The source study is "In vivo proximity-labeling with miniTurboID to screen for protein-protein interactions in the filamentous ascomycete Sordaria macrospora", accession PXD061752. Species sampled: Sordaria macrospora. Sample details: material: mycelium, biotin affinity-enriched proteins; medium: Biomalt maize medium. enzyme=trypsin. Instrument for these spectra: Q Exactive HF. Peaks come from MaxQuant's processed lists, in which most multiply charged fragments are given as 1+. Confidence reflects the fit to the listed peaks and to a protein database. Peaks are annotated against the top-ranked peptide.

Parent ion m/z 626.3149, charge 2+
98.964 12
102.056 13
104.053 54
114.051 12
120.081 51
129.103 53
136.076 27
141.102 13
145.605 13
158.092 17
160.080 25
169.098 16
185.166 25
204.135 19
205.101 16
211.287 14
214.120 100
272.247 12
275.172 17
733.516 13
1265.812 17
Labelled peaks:
104.05 immonium M
120.08 immonium F
129.10 y1-H2O
141.10 int(AP-CO)
169.10 int(AP)
204.14 y2
214.12 b2
275.17 y3
Peptide candidates: {"VNAPFM(+15.99)MAVAGK": 0.45, "VNAPFMM(+15.99)AVAGK": 0.45}
Localization is not certain.
Protein match: Elongation factor 1-alpha (SMACR_03426, A0A8S8ZCE2)
Position in protein: 527-538
Measured neutral mass: 1250.615 Da